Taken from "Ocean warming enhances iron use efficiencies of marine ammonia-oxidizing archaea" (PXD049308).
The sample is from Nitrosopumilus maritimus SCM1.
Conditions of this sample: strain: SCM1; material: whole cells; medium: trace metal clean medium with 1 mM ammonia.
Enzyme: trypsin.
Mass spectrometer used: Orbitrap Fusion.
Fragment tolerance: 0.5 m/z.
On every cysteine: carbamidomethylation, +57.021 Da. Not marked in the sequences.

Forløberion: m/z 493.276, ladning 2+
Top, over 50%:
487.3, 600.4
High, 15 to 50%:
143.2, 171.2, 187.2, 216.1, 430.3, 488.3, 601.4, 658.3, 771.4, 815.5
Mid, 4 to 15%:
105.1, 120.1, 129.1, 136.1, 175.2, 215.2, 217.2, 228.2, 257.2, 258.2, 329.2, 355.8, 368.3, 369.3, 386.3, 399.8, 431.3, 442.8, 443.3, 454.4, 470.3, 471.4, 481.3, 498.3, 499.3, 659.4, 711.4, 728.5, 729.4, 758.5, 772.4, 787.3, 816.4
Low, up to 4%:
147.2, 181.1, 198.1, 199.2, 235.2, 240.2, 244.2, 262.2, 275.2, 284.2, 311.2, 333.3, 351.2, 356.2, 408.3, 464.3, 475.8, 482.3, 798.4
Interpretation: GLSQLGPASR, 99%
Intensity explained: 61% | Bond coverage: 8 of 9 | Protein match: Elongation factor 2 (fusA, A9A4F5) | Position in protein: 597-606 | Organism: Nitrosopumilus maritimus
Peak labels: 175.2: y1+, 262.2: y2+, 333.3: y3+, 430.3: y4+, 487.3: y5+, 600.4: y6+, 728.5: y7+, 815.5: y8+, 171.2: b2+, 258.2: b3+, 386.3: b4+, 470.3: y5-NH3+, 711.4: y7-NH3+, 798.4: y8-NH3+, 240.2: b3-H2O+, 368.3: b4-H2O+, 481.3: b5-H2O+, 143.2: a2+, 431.3: y4+ iso1, 488.3: y5+ iso1, 601.4: y6+ iso1, 729.4: y7+ iso1, 816.4: y8+ iso1